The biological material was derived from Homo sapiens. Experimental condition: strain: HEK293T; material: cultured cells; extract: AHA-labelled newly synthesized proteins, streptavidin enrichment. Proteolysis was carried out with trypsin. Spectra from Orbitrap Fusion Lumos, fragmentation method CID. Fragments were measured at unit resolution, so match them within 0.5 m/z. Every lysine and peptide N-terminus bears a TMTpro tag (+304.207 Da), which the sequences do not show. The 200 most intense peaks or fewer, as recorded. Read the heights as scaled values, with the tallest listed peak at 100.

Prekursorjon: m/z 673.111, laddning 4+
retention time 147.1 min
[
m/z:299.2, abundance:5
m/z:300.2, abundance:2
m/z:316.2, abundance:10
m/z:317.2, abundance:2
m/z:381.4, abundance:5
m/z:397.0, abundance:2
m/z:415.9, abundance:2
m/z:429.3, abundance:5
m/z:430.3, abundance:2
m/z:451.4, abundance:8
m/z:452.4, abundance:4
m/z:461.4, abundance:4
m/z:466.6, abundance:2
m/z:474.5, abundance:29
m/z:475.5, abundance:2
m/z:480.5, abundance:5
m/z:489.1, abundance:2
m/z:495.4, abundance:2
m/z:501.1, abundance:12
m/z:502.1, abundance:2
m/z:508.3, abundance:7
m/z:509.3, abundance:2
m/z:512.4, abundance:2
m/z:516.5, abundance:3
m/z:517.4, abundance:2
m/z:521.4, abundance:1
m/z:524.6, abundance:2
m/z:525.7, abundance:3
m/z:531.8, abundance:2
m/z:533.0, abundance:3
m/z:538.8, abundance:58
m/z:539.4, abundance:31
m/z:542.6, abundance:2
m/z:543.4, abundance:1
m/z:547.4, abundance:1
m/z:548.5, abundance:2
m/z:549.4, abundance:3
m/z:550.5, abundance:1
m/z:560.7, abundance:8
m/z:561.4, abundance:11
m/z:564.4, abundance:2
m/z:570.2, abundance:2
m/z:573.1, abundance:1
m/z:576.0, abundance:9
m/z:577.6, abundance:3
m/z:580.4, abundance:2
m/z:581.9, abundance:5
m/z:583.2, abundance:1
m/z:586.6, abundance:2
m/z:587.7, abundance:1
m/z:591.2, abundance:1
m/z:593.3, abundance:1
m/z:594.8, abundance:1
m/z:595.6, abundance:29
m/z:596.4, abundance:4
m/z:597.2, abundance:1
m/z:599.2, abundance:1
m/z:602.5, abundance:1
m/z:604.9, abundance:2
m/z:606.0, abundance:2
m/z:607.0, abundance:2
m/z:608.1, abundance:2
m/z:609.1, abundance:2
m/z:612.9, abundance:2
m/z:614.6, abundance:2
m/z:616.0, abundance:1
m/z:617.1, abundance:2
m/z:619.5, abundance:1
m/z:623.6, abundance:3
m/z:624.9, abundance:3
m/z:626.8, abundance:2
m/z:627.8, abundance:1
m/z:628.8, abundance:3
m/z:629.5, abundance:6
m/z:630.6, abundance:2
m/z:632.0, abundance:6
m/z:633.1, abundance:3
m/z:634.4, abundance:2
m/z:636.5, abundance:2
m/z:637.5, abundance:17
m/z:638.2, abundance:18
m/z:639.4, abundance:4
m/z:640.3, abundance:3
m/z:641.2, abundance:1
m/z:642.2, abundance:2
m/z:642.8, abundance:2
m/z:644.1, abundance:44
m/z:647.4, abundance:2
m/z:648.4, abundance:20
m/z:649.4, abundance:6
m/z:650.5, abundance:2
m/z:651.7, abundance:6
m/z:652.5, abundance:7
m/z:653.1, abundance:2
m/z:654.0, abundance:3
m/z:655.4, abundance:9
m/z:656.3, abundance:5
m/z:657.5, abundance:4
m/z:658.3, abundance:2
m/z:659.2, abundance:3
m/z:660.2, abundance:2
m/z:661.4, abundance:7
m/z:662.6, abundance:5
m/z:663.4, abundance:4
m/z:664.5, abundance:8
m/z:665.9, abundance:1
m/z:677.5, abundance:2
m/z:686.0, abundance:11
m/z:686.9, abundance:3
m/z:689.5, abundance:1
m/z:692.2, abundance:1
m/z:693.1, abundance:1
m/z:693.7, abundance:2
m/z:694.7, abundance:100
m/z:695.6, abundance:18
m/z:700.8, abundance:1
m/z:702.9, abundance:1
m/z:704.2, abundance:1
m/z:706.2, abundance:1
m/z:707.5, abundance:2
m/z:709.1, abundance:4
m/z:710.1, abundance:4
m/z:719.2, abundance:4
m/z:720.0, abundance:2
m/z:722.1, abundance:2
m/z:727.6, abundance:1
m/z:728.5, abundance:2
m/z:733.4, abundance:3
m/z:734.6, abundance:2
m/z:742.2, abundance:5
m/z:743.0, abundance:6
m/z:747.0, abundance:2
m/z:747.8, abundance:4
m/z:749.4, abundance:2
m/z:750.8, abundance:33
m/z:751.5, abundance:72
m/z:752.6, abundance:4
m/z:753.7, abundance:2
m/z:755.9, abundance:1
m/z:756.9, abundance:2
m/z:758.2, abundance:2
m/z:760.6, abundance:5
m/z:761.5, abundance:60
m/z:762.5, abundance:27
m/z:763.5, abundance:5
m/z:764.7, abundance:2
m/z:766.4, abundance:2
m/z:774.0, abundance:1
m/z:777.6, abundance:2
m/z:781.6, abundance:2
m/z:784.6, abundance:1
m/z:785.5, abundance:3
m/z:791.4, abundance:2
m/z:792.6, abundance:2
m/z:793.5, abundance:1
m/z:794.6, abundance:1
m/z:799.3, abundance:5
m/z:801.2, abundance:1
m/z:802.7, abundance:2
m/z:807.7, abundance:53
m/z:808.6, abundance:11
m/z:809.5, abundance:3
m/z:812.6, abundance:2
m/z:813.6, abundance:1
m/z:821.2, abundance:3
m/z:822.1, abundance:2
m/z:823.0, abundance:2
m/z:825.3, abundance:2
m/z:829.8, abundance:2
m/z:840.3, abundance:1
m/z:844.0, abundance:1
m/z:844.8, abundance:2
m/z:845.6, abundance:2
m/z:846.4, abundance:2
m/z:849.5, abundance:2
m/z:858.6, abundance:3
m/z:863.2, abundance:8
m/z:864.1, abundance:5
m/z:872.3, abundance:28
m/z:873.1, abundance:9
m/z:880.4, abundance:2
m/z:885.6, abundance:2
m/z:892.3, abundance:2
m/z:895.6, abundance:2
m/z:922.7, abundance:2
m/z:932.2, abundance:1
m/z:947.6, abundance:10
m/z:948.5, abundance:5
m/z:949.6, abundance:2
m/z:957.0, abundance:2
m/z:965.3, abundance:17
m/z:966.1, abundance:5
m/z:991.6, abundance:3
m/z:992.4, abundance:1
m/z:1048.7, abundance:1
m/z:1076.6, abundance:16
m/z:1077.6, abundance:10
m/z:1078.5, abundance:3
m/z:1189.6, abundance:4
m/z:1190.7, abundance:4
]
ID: EDVIWELLNH(ox)AQEHFGK - leaning
Measured neutral mass: 2688.415 Da
Peak identities: 451.4 (y1) | 474.5 (b5^2+) | 501.1 (y10^3+) | 508.3 (y2) | 509.3 (y2 13C) | 538.8 (y11^3+ or b6^2+) | 549.4 (b2) | 550.5 (b2 13C) | 595.6 (b7^2+) | 637.5 (y8^2+ or y3-18) | 644.1 (y13^3+) | 648.4 (b3) | 649.4 (b3 13C) | 655.4 (y3) | 656.3 (y3 13C) | 694.7 (y9^2+) | 750.8 (y10^2+) | 761.5 (b4) | 762.5 (b4 13C) | 807.7 (y11^2+) | 872.3 (y12^2+) | 947.6 (b5) | 948.5 (b5 13C) | 965.3 (y13^2+) | 1076.6 (b6) | 1077.6 (b6 13C) | 1189.6 (b7) | 1190.7 (b7 13C)